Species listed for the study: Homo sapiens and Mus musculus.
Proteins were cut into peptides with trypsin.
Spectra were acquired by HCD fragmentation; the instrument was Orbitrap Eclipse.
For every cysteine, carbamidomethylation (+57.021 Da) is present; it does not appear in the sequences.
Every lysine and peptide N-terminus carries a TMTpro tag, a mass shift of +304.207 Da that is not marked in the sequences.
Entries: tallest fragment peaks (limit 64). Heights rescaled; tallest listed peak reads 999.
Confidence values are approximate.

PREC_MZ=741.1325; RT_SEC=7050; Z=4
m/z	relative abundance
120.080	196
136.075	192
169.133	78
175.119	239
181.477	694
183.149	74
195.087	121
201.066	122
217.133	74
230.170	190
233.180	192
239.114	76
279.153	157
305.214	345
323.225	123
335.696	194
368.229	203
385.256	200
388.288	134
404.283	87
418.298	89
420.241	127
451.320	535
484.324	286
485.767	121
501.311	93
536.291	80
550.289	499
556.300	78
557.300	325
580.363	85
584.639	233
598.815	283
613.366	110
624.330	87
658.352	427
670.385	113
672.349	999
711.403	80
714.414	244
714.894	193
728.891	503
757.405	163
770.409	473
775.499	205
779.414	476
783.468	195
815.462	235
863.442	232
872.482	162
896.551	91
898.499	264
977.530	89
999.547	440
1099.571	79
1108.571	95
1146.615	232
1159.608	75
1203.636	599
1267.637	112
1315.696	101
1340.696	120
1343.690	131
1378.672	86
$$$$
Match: GRPPEEEPFITHGFTM[Oxidation]TTEVPLR - almost certain, 99%
PTMs: oxidation on M16 | Elemental formula: C126[13C]7H206N32[15N]2O40S | Precursor error: -0.6 ppm | Share of listed intensity explained: 58% | Observed mass: 2960.501 Da
What each peak is: 120.080 = F immonium, 175.119 = y1, 195.087 = HG internal, 239.114 = TH internal, 305.214 = intact tag, 368.229 = y3-NH3, 385.256 = y3, 484.324 = y4, 485.767 = b6++, 501.311 = b2-NH3, 550.289 = b7++, 584.639 = b13+++, 598.815 = b8++, 613.366 = y5, 672.349 = b9++, 714.414 = y6, 728.891 = b10++, 770.409 = b11-H2O++, 779.414 = b11++, 815.462 = y7, 898.499 = y8-CH4SO, 999.547 = y9-CH4SO, 1099.571 = b7, 1146.615 = y10-CH4SO, 1203.636 = y11-CH4SO, 1267.637 = y11, 1315.696 = a9, 1340.696 = y12-CH4SO, 1343.690 = b9